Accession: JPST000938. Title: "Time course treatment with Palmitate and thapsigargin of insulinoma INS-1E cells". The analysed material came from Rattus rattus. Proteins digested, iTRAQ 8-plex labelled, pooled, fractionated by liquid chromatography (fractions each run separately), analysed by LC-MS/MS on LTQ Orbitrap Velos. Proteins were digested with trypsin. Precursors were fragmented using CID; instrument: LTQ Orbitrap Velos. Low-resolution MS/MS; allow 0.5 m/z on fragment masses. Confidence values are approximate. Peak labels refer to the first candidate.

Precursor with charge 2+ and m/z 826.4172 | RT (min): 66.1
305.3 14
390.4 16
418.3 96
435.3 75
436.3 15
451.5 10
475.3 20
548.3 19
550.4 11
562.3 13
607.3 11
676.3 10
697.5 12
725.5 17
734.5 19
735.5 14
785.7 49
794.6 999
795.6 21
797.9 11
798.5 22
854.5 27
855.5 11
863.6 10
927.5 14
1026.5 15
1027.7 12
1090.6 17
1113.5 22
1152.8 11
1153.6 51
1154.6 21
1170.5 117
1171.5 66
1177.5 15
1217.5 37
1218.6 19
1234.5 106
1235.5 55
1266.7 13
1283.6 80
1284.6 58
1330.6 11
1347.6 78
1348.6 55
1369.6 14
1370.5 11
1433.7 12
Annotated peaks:
ion	m/z
b1	418.3
y3	435.3
y3 isotope	436.3
y6	798.5
b5	854.5
b5 isotope	855.5
y10	1234.5
y10 isotope	1235.5
Peptide: [iTRAQ8plex]-IGSYETM[Oxidation]DLFR [very strong]
Monoisotopic mass: 1650.8230 Da; Explained intensity: 17%; Neutral mass: 1650.820 Da